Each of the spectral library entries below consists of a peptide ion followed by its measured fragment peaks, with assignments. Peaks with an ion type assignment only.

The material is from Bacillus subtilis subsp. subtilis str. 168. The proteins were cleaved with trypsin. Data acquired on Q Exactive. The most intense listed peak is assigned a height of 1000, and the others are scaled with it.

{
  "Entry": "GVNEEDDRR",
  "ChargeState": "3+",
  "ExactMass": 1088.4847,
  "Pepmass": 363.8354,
  "mass_to_charge": [102.055, 112.087, 129.103, 157.098, 158.094, 166.114, 175.119, 216.098, 223.627, 244.094, 331.220, 410.184, 916.374, 933.405],
  "y": [43, 34, 1000, 90, 17, 114, 282, 27, 72, 24, 22, 24, 80, 195],
  "assignment": ["imm. E", "imm. R-17", "a2", "b2", "y1-17", "y2^2+", "y1", "NE-28 internal", "y3^2+", "NE internal", "y2", "y6^2+", "y7-17", "y7"]
}
Posterior probability: 99%